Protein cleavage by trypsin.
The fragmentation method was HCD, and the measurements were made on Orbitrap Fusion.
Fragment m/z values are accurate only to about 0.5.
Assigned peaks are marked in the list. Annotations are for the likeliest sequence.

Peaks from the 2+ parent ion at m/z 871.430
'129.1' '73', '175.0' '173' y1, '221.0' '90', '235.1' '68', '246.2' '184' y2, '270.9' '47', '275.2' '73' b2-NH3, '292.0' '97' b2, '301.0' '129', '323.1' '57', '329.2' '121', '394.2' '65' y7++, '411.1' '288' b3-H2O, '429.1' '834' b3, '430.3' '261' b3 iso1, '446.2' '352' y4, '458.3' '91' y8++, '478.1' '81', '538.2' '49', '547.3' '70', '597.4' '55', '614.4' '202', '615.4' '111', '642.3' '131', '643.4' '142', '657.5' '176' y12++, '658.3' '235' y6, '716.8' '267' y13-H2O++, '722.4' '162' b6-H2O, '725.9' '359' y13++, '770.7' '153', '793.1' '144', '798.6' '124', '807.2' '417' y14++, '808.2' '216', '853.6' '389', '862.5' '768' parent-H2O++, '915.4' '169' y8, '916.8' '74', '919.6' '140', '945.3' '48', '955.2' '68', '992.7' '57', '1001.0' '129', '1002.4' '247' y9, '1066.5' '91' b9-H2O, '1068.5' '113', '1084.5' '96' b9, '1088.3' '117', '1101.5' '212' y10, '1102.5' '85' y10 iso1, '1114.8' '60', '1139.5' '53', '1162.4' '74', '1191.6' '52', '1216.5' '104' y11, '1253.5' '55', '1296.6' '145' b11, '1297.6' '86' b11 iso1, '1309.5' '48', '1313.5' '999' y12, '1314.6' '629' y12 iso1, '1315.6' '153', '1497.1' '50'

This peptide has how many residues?
Its length is 15 residues.

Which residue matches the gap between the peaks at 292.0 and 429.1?
The match is histidine (H): gap 137.1, residue mass 137.1.

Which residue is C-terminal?
Arginine (R).

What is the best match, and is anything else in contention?
KYHPDVSKEPDAEAR
Estimated confidence: 0.99

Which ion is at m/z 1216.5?
Ion y11 is the peak at m/z 1216.5: the last 11 residues (DVSKEPDAEAR), charge 1+.

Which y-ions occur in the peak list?
y1, y2, y4, y6, y7, y8, y9, y10, y11, y12, y13 and y14.

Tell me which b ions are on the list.
b2, b3, b9 and b11.

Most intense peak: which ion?
The annotation at m/z 1313.5 is y12, which stands for the last 12 residues (PDVSKEPDAEAR), charge 1+.